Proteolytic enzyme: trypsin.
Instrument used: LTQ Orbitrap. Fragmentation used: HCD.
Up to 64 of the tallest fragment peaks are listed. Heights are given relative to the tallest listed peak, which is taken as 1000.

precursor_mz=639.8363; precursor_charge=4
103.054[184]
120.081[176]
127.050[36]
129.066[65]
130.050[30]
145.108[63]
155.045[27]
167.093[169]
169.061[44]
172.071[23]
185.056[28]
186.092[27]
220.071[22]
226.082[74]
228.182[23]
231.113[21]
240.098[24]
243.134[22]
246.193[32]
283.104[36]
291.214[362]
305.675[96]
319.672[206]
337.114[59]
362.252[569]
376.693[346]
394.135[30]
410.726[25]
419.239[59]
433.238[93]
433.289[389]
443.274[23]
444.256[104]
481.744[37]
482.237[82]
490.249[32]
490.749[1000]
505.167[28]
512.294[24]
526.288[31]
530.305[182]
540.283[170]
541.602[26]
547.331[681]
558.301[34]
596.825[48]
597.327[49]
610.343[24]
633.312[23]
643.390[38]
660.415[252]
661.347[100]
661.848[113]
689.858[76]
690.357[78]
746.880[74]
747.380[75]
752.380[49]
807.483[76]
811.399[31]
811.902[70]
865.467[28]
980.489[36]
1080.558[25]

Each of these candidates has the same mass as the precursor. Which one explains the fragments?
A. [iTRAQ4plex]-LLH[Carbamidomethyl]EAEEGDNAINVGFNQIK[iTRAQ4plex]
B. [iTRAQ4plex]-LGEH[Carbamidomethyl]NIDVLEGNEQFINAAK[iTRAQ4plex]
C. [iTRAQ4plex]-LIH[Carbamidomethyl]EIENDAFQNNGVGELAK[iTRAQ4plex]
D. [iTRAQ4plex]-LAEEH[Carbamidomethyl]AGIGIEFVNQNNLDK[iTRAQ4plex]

B
b and y ions with a match: 3 for A, 20 for B, 3 for C and 4 for D.

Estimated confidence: 90%
Assigned peaks: F immonium = 120.081, cleaved tag = 145.108, internal GN = 172.071, internal LE = 243.134, y1 = 291.214, b4^2 = 319.672, y2 = 362.252, b5^2 = 376.693, b6^2 = 433.238, y3 = 433.289, b3 = 444.256, b7-H2O^2 = 481.744, b7-NH3^2 = 482.237, b7^2 = 490.749, y4-NH3 = 530.305, b8^2 = 540.283, y4 = 547.331, b9^2 = 596.825, b9^2 M+1 = 597.327, y5-NH3 = 643.390, y5 = 660.415, b10^2 = 661.347, b10^2 M+1 = 661.848, b11^2 = 689.858, b11^2 M+1 = 690.357, b12^2 = 746.880, b12^2 M+1 = 747.380, b5 = 752.380, y6 = 807.483, b13^2 = 811.399, b6 = 865.467, b7 = 980.489